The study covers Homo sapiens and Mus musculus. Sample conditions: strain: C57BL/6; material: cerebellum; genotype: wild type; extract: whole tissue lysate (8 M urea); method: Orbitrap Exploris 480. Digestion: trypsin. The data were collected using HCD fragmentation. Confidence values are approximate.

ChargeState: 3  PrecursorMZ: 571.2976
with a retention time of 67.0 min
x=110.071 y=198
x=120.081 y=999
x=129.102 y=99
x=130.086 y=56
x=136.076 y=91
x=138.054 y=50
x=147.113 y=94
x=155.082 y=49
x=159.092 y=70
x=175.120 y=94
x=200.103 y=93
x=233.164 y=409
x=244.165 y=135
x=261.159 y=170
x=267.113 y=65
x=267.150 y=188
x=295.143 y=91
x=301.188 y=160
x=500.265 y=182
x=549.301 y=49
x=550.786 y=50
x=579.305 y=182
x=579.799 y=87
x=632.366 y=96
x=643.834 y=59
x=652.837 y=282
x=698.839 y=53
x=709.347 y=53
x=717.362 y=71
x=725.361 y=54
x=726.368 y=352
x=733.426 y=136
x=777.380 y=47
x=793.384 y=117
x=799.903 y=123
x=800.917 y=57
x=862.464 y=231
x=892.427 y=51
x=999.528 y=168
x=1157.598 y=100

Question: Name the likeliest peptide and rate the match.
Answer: IFFFGTHETAFLGPK [0.99]

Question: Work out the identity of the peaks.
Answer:
110.07  immonium H
120.08  immonium F
129.10  y1-H2O+
130.09  y1-NH3+
147.11  y1+
155.08  int(GP)
233.16  a2+
244.17  y2+
261.16  b2+
267.15  int(FF-CO)
295.14  int(FF)
301.19  y3+
500.27  y9++
550.79  y10++
579.31  y11++
632.37  y6+
643.83  y12-H2O++
652.84  y12++
717.36  y13-H2O++
726.37  y13++
733.43  y7+
799.90  y14++
862.46  y8+
999.53  y9+
1157.60  y11+

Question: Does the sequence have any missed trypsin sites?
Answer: It has none.